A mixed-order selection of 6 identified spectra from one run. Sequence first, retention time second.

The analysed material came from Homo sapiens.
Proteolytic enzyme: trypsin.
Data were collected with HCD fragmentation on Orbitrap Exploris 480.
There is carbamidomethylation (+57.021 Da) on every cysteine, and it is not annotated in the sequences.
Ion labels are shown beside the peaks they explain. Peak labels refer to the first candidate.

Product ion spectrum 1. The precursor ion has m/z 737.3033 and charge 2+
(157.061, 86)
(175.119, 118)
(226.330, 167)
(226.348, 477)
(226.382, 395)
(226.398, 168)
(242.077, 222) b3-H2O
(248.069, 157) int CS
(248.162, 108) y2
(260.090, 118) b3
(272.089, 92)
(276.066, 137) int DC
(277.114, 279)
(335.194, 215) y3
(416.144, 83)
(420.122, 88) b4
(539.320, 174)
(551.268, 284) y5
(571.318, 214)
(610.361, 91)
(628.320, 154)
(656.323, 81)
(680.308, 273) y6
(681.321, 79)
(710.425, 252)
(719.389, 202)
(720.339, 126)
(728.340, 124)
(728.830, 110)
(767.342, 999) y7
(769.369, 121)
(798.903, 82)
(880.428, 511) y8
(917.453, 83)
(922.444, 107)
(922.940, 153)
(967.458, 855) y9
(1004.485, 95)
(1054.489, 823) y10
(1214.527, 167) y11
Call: GSDCSSLSESESTK, confident
tR = 13.9 min

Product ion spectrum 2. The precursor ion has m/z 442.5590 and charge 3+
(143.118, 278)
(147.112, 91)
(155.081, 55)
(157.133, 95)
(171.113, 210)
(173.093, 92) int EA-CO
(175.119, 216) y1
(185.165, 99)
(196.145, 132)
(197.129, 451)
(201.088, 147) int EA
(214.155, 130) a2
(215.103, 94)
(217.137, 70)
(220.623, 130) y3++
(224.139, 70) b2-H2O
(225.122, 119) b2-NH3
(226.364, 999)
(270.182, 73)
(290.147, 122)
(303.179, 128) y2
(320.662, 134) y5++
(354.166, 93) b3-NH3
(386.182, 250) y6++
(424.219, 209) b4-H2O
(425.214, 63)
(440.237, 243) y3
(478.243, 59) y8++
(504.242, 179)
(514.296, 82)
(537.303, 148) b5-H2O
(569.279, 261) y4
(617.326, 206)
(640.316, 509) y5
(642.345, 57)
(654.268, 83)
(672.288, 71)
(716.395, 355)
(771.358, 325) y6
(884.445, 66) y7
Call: QLEALMAEHQR, confident
tR = 26.7 min

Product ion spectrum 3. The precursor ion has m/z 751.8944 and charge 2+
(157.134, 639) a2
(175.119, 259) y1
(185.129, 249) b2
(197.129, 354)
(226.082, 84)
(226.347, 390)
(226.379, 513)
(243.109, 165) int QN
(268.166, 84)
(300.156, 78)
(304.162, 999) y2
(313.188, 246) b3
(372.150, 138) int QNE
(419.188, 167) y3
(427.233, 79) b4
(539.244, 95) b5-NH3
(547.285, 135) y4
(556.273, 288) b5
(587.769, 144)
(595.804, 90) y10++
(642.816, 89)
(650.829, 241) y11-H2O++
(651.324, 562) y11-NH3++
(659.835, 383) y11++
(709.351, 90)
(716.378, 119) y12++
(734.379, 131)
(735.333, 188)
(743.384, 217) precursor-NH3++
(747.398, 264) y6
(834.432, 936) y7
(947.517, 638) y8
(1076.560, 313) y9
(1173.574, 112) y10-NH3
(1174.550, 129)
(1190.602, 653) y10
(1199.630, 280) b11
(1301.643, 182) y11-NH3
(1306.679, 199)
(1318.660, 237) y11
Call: AIQNEISSLKDER, confident
tR = 31.3 min

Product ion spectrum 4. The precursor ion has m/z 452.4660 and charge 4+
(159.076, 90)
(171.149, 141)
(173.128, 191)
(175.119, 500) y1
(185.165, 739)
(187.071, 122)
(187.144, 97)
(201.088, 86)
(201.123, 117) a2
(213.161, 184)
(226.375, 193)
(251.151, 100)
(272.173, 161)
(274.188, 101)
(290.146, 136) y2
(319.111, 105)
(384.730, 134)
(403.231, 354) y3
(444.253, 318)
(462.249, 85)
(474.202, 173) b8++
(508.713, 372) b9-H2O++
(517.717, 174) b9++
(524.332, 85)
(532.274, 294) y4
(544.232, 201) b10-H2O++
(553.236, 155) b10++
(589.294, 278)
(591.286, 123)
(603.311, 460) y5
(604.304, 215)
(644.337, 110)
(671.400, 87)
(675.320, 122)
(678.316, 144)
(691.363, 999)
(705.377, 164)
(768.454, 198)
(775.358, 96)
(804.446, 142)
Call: IDSHHDNQSAVAELDR, confident
tR = 18.9 min

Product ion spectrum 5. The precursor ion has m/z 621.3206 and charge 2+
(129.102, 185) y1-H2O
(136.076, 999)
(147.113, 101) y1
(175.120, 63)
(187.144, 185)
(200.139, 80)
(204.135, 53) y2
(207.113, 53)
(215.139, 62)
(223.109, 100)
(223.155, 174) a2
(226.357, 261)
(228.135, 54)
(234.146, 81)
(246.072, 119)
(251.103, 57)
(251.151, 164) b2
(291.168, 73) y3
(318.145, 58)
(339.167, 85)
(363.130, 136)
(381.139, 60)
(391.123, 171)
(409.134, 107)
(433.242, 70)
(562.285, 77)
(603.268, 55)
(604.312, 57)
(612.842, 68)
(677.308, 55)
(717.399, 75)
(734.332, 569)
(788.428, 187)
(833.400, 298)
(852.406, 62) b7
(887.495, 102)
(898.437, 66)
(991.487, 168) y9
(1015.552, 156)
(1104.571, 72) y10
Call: HLNVLCDVSGK, confident
tR = 29.2 min

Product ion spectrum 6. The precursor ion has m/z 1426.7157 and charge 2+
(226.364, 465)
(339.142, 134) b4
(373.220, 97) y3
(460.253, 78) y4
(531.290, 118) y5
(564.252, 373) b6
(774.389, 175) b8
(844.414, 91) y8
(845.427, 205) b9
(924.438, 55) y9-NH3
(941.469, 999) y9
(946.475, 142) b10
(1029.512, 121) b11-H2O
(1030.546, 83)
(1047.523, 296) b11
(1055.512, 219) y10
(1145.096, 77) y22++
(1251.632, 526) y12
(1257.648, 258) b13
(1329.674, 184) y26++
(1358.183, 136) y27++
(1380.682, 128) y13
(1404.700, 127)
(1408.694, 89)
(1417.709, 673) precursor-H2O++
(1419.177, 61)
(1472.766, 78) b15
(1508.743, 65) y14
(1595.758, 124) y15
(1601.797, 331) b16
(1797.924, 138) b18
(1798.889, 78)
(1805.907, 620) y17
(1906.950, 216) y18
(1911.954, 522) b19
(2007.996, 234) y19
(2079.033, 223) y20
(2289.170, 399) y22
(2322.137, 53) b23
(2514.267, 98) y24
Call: HGGSPQPLATTPLSQEPVNPPSEASPTR, confident
tR = 42.3 min